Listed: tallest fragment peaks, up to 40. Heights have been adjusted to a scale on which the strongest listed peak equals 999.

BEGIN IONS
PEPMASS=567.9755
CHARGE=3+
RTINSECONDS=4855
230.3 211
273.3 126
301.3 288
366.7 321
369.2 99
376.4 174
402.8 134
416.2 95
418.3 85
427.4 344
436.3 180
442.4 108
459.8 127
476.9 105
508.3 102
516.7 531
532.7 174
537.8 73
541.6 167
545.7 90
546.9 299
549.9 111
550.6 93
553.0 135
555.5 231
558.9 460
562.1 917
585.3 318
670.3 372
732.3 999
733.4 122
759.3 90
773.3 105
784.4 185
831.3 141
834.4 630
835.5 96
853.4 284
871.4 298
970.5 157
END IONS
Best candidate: [TMT6plex]-IVLDNSVFSEH[Carbamidomethyl]R
Est. probability: 70%
Lower-ranked matches: nothing close
Observed mass: 1700.905 Da
Ions assigned:
* 366.7 = y5(2+)
* 369.2 = y2
* 416.2 = y6(2+)
* 427.4 = b6-H2O(2+)
* 436.3 = b6(2+)
* 442.4 = b2
* 459.8 = y7(2+)
* 476.9 = b7-H2O(2+)
* 516.7 = y8(2+)
* 562.1 = precursor-H2O(3+)
* 585.3 = y4
* 670.3 = b4
* 732.3 = y5
* 733.4 = y5 M+1
* 784.4 = b5
* 831.3 = y6
* 853.4 = b6-H2O
* 871.4 = b6
* 970.5 = b7

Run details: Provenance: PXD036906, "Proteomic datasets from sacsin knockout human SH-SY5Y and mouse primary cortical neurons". The sample was obtained from Mus musculus. The peptides come from proteins digested with trypsin. The technique used to fragment the peptides was CID. The fragment scans are low resolution (about ±0.5 m/z).